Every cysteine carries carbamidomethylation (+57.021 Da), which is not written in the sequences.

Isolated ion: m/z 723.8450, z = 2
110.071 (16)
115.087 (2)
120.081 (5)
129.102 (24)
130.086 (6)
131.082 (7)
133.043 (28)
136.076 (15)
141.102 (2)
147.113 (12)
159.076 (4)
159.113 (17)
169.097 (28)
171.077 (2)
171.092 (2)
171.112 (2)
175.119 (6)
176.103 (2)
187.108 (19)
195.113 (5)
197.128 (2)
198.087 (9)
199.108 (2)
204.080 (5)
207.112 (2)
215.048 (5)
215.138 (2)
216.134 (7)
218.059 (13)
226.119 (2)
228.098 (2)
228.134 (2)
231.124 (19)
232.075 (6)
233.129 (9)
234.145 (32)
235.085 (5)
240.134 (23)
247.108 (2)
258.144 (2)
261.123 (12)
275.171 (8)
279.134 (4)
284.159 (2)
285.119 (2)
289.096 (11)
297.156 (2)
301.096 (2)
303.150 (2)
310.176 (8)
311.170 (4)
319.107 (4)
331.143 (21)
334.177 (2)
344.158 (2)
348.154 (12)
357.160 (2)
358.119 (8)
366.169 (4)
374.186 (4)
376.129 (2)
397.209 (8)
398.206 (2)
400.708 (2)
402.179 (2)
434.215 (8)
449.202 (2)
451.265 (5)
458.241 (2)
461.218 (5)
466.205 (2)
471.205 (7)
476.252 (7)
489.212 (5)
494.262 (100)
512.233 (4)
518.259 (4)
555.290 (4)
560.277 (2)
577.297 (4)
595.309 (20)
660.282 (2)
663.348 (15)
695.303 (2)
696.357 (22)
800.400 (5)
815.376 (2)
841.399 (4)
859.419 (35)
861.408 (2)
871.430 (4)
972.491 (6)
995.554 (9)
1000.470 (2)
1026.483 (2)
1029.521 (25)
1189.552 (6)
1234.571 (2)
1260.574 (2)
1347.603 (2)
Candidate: VSACGLYTTPYSK
P(correct): 90%
Also possible: nothing close
Mods: only the fixed ones
Theoretical neutral mass: 1445.6861 Da
Mass error: -7.3 ppm
Share of listed intensity explained: 71%
Backbone bonds with an ion: 11 of 12
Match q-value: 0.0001
Protein match: Protein phosphatase PP2A regulatory subunit A (NCU00488, A7UVV2)
Position in protein: 146-158
Precursor neutral mass: 1445.675 Da
Residues the ladder does not order: V1-S2
Fragment annotation:
| m/z | ion |
|---|---|
| 129.102 | y1-H2O |
| 130.086 | y1-NH3 |
| 131.082 | int. SA-CO |
| 133.043 | Imm-C(cam) |
| 136.076 | Imm-Y |
| 147.113 | y1 |
| 159.076 | int. SA |
| 159.113 | a2 |
| 169.097 | b2-H2O |
| 171.112 | int. GL |
| 187.108 | b2 |
| 199.108 | int. TP |
| 204.080 | int. AC-CO |
| 216.134 | y2-H2O |
| 218.059 | int. CG |
| 232.075 | int. AC |
| 233.129 | int. PY-CO |
| 234.145 | y2 |
| 240.134 | b3-H2O |
| 258.144 | b3 |
| 261.123 | int. PY |
| 289.096 | int. ACG |
| 301.096 | int. SAC-H2O |
| 319.107 | int. SAC |
| 331.143 | int. CGL |
| 334.177 | int. GLY |
| 348.154 | int. PYS |
| 366.169 | int. YTT |
| 376.129 | int. SACG |
| 397.209 | y3 |
| 402.179 | int. ACGL |
| 449.202 | int. TPYS |
| 476.252 | y4-H2O |
| 494.262 | y4 |
| 577.297 | y5-H2O |
| 595.309 | y5 |
| 696.357 | y6 |
| 841.399 | y7-H2O |
| 859.419 | y7 |
| 972.491 | y8 |
| 1029.521 | y9 |
| 1189.552 | y10 |

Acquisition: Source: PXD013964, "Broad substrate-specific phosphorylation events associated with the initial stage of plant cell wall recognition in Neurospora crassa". Species of origin: Neurospora crassa. Proteolytic enzyme: trypsin. Tandem mass spectra were obtained on Q Exactive.